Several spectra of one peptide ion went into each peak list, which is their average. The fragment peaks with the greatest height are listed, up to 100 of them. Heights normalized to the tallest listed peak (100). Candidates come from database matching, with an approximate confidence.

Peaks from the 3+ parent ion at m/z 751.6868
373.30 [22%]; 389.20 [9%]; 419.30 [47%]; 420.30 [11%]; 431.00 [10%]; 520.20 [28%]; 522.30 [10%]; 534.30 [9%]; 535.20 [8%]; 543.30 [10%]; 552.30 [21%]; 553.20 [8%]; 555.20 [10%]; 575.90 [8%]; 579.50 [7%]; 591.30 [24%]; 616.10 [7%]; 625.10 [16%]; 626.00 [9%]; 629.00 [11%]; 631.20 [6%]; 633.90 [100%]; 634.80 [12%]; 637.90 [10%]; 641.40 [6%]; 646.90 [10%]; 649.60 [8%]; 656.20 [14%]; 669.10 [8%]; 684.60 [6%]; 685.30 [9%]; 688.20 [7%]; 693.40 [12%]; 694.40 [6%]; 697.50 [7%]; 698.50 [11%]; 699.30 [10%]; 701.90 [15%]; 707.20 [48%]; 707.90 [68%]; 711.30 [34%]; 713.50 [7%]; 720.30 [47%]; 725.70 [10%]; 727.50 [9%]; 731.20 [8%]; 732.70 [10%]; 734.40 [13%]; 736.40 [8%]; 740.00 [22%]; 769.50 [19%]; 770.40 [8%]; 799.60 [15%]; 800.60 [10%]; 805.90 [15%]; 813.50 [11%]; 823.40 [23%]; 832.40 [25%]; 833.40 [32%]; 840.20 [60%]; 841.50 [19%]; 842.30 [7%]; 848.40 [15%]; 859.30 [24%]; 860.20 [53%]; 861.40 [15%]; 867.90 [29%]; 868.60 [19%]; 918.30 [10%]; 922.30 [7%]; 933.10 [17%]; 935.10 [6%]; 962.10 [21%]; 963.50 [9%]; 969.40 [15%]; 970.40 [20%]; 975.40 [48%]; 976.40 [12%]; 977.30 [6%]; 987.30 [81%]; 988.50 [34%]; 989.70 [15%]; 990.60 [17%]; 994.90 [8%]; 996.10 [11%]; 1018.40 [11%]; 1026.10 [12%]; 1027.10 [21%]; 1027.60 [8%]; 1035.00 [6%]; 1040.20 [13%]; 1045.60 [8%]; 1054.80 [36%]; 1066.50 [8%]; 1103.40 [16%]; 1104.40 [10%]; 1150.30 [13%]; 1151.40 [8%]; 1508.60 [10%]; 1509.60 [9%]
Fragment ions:
- y3, 419.30
- y3 M+1, 420.30
- y4, 534.30
- y9++, 552.30
- b10++, 575.90
- y10++, 633.90
- b6, 656.20
- b12-H2O++, 688.20
- b12++, 697.50
- y11++, 707.20
- y13++, 799.60
- b8, 840.20
- y7, 860.20
- y8, 975.40
- y8 M+1, 976.40
- b9, 987.30
- y17++, 1035.00
- b18++, 1040.20
- y9, 1103.40
- y9 M+1, 1104.40
- b10, 1150.30
- b10 M+1, 1151.40
- b13, 1508.60
- b13 M+1, 1509.60
Suggested sequence: LAQDDLLAFYQDDPNDPFR, 99%
Modifications: none
Calculated monoisotopic mass: 2252.0386 Da
Intensity explained: 36%
Protein: Lipoprotein NlpI (nlpI, P0AFB1)
Location: 148-166
Species: Escherichia coli
Stretches of unproven order: L1-A2, Q3-L6, L7-A8, P14-N15, P17-F18

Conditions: The sample was taken from Escherichia coli. Dissociation method: CID. Fragment tolerance: 0.5 m/z.